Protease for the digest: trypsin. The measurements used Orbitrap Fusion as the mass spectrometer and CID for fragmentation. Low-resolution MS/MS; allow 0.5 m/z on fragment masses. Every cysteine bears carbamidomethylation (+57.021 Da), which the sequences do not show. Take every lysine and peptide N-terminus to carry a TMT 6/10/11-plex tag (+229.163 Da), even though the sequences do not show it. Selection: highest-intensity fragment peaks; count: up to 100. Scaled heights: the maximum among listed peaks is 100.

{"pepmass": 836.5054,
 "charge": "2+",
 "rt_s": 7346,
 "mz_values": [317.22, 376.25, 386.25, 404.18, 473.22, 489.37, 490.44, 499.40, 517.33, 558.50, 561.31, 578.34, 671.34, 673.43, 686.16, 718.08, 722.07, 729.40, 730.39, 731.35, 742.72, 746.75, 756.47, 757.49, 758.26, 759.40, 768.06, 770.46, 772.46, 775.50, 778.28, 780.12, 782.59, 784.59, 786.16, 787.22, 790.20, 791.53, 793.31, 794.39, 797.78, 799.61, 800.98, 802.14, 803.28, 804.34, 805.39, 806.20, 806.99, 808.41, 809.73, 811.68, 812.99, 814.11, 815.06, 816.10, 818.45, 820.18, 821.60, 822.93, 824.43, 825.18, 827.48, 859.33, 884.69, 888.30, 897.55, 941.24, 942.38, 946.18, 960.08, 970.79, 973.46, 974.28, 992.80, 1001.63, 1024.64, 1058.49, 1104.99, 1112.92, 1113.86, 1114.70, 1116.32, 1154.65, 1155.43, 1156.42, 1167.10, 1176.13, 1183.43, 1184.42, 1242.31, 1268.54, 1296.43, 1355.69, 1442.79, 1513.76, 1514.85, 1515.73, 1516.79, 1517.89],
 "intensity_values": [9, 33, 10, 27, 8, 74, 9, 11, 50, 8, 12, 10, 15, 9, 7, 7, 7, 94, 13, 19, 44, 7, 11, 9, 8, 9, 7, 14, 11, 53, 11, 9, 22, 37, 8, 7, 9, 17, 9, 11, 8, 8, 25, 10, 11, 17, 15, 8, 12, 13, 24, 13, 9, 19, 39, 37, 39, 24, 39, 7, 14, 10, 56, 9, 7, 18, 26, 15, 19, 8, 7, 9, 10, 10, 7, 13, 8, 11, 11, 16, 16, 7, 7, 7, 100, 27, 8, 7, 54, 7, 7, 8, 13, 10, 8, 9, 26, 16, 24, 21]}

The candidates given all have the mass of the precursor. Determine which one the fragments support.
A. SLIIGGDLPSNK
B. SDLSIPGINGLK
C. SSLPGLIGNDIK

C, peptide SSLPGLIGNDIK. How many b and y ions does each candidate match? 8 for A, 6 for B and 19 for C.

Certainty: 99%
Ions assigned:
489.37	y2+
827.48	prec-H2O++
775.50	y5+
517.33	b3+
784.59	b6+
376.25	y1+ or a2+
404.18	b2+
897.55	b7+
671.34	b5+
1001.63	y7+
1058.49	y8+
756.47	a6+
1355.69	y11+
386.25	b2-H2O+
578.34	y9++
490.44	y2+ 13C
317.22	b1+